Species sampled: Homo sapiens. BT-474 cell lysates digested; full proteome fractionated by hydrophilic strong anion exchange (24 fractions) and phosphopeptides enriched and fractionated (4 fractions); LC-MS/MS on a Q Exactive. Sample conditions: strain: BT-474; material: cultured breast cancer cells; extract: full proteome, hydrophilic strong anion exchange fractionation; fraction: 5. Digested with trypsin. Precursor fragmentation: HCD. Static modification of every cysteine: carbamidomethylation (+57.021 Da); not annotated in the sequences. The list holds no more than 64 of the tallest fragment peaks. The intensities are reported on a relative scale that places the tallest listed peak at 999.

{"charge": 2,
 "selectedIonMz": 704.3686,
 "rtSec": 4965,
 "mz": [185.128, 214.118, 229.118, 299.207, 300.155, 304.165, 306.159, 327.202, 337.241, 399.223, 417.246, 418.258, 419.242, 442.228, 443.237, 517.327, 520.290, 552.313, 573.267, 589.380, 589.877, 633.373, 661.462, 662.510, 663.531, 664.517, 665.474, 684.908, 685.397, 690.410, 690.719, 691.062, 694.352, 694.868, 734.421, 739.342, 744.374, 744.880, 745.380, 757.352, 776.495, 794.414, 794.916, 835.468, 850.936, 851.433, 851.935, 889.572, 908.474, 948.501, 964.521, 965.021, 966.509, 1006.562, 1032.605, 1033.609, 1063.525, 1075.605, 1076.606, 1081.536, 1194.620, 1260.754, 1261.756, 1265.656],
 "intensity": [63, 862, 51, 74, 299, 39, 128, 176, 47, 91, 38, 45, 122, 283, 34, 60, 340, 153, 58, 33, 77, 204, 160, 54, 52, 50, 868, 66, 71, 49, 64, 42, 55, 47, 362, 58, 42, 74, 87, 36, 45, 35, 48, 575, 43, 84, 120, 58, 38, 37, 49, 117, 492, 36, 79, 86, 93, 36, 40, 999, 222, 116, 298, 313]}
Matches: {"(carb)-VALDMTTLTIMR": "99%"}
PTMs: carbamylation on the N-terminus; Precursor mass error: -2.5 ppm; Share of listed intensity explained: 60%; Backbone bonds with an ion: 10 of 11; Neutral mass: 1406.723 Da
Matched peaks: y9 = 1081.536, b2 = 214.118, y7 = 835.468, y8 = 966.509, y6 = 734.421, y4 = 520.290, y11 = 1265.656, int ALD = 300.155, b4 = 442.228, y10 = 1194.620, y5 = 633.373, b3 = 327.202, y2 = 306.159, y3 = 419.242, y9-H2O = 1063.525, a3 = 299.207, int AL = 185.128, b5 = 573.267, int LD = 229.118, y8-H2O = 948.501, b7-H2O = 757.352